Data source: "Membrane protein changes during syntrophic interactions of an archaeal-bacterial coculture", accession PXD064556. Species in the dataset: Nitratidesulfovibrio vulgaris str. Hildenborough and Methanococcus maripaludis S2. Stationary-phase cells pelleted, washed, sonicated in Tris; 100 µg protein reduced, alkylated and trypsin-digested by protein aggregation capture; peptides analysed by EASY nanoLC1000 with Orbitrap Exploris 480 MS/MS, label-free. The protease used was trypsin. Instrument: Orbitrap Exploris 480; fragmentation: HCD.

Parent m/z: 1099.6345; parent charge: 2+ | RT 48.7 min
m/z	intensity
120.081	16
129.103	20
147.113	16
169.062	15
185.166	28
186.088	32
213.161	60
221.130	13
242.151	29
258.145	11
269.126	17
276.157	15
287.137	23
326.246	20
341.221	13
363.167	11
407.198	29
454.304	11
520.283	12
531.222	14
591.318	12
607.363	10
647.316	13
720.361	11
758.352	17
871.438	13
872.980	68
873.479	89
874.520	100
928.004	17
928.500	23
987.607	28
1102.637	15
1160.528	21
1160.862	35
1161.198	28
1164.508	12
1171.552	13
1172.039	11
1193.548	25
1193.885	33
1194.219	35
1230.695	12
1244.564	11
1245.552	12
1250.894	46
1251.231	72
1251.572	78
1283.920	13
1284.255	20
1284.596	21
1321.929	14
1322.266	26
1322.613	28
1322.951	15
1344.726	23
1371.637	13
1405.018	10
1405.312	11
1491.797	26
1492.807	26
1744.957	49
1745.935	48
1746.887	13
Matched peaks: 607.363: y5 | 874.520: y8 | 987.607: y9 | 1102.637: y10 | 1230.695: y11 | 1344.726: y12 | 1491.797: y13 | 1744.957: y16 | 872.980: y16^2 | 213.161: b2 | 326.246: b3 | 454.304: b4 | 928.004: y17-H2O^2 | 928.500: y17-NH3^2 | 185.166: a2 | 341.221: internal-VIQ | 120.081: F immonium | 873.479: y16^2+i | 1492.807: y13+i
Matches: {"IVIQPGVFNQDIPGLTLFAR": "very likely, 90%"}
Modified residues: none
Molecular formula: C103H164N26O27
Precursor error: +13.0 ppm
Explained intensity: 39%
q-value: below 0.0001
Species: Nitratidesulfovibrio vulgaris
Observed mass: 2197.254 Da
Residues the ladder does not order: I1-V2, P5-V7, P13-L15, T16-R20
Likely interfering peptide: GQTFNVGDVPAEYRDQYDAMRFEMIEAVAEEDEALMEK, charge 4, m/z 1100.00; its peaks: 147.113: y1 | 186.088: b2 | 276.157: y2 | 287.137: b3 | 407.198: y3 | 520.283: y4 | 591.318: y5 | 647.316: b6 | 720.361: y6